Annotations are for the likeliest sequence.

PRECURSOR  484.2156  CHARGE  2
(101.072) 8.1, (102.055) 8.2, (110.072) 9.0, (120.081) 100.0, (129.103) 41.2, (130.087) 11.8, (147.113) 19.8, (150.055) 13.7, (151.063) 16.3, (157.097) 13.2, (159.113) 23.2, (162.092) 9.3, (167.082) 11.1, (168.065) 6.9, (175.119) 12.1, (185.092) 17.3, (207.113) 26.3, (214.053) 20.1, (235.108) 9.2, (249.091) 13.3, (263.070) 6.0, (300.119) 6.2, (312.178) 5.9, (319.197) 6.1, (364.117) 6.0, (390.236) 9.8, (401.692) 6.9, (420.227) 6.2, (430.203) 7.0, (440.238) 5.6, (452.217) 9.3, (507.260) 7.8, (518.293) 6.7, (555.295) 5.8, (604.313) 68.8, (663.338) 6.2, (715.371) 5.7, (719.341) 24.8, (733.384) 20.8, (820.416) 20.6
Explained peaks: 129.103 y1-H2O, 130.087 y1-NH3, 147.113 y1, 185.092 b2-CH4SO, 249.091 b2, 300.119 b3-CH4SO, 364.117 b3, 420.227 y3, 452.217 precursor-CH4SO++, 507.260 y4, 604.313 y5, 719.341 y6
Suggested sequence: TM[Oxidation]DPSC[Carbamidomethyl]LK
Est. probability: 99%
Could also be: none close
Formula: C38H66N10O15S2 | Calculated monoisotopic mass: 966.4151 Da | Precursor error: +1.6 ppm | Matched intensity: 37% | Bonds covered: 5 of 7 | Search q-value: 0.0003 | Order not fixed by the main ion series: T1-M2, C6-L7
Looks chimeric with: FSSQQAATK (2+), giving 235.108 b2, 319.197 y3, 390.236 y4, 518.293 y5, 733.384 y7, 820.416 y8

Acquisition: In terms of species, the sample is from Homo sapiens. The study tests whether the SELENON p.Arg189Ter nonsense variant undergoes translational readthrough by looking for peptides downstream of the premature stop codon. HEK293 cells expressing wild-type or R189* SELENON, grown with sodium selenite, were analysed as whole-cell lysates and as FLAG immunoprecipitates, one run each. Digestion enzyme: trypsin. These are HCD spectra acquired on Q Exactive.